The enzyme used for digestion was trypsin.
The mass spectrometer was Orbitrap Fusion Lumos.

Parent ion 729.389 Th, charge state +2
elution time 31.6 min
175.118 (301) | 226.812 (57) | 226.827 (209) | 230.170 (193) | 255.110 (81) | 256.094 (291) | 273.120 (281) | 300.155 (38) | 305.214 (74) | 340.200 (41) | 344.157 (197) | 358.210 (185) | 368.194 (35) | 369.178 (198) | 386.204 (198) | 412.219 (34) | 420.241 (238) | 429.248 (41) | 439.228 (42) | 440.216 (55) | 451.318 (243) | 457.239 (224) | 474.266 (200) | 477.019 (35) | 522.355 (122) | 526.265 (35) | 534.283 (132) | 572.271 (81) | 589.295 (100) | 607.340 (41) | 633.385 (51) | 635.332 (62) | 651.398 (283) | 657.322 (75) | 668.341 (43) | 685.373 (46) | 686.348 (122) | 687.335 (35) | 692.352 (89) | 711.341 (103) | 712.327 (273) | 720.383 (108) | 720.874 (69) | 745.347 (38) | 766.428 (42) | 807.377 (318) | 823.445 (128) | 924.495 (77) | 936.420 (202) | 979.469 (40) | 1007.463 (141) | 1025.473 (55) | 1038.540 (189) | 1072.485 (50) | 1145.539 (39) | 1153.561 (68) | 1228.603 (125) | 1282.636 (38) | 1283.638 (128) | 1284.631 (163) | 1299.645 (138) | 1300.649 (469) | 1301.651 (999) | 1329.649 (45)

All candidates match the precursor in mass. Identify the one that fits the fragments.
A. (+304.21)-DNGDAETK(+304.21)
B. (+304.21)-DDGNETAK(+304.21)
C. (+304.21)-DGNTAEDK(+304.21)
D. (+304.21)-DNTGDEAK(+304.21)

The answer is D. Series b and y, matched ions: 6 for A, 6 for B, 6 for C and 14 for D.

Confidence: 99%
Peak annotations: 255.110 is int. NTG-18 | 273.120 is int. NTG | 305.214 is whole tag | 420.241 is b1 | 451.318 is y1 | 522.355 is y2 | 534.283 is b2 | 607.340 is a3 | 633.385 is y3-18 | 635.332 is b3 | 651.398 is y3 | 692.352 is b4 | 720.383 is parent-18(2+) | 720.874 is parent-17(2+) | 766.428 is y4 | 807.377 is b5 | 823.445 is y5 | 924.495 is y6 | 936.420 is b6 | 979.469 is a7 | 1007.463 is b7 | 1038.540 is y7